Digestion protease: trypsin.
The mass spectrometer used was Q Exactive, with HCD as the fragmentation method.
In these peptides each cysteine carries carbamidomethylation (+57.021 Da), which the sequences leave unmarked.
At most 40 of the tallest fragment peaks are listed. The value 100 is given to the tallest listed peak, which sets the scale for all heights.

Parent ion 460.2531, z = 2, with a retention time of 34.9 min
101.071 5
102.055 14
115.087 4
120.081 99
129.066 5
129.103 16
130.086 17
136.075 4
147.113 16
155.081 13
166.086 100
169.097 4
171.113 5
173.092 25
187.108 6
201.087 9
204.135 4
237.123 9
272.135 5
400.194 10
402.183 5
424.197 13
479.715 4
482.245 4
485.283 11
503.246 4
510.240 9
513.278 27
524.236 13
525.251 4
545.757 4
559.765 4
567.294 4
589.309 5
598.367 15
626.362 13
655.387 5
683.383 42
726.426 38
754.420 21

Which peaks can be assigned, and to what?
101.07 [imm. Q]; 120.08 [imm. F]; 129.07 [internal GA]; 166.09 [y1]; 171.11 [internal LG]; 237.12 [y2]; 272.14 [b2]; 400.19 [b3]; 485.28 [a4]; 513.28 [b4]; 598.37 [a5]; 626.36 [b5]; 655.39 [a6]; 683.38 [b6]; 726.43 [a7]; 754.42 [b7]

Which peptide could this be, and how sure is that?
RDQILGAF [99%]